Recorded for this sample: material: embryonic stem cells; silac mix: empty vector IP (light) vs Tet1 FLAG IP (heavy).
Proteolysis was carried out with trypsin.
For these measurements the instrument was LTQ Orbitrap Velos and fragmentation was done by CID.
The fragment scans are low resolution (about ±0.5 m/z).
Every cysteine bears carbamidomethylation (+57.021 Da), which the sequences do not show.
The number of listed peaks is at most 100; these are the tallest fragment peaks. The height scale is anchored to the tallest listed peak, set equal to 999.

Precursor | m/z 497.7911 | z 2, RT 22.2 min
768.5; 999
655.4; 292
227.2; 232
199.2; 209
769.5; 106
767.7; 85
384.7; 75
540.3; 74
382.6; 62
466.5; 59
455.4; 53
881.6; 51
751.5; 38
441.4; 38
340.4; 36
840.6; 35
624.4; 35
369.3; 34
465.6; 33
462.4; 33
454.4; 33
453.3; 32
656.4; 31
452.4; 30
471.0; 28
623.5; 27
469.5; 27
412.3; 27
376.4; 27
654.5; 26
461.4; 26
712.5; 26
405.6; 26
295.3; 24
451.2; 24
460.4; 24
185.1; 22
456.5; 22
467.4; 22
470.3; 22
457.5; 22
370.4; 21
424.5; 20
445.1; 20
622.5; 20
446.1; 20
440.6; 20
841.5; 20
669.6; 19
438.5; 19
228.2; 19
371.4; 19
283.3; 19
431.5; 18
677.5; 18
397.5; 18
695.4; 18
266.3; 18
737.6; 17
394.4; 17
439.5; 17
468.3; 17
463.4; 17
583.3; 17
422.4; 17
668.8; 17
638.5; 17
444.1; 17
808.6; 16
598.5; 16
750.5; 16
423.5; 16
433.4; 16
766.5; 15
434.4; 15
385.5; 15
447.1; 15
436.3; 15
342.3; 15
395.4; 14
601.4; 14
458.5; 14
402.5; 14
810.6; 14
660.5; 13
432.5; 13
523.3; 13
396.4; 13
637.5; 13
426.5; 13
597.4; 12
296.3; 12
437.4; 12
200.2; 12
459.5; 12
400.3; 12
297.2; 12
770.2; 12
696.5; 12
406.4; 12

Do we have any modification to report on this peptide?
Yes: a heavy SILAC label on K8.

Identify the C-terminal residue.
Lysine, written K.

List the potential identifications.
LLLDQEQK(+8)
Estimated probability: 99%
Other candidates: none

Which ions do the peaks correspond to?
199.2	a2
227.2	b2
340.4	b3
412.3	y3
441.4	y7²⁺
455.4	b4
456.5	b4 13C
655.4	y5
656.4	y5 13C
712.5	b6
751.5	y6-NH3
768.5	y6
769.5	y6 13C
840.6	b7
841.5	b7 13C
881.6	y7

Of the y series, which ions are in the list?
y3, y5, y6 and y7.

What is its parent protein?
DnaJ homolog subfamily C member 8 (Dnajc8, Q6NZB0), residues 109 to 116.

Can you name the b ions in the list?
b2, b3, b4, b6 and b7.

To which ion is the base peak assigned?
Identity of m/z 768.5: y6 - the last 6 residues (LDQEQK), charge 1+.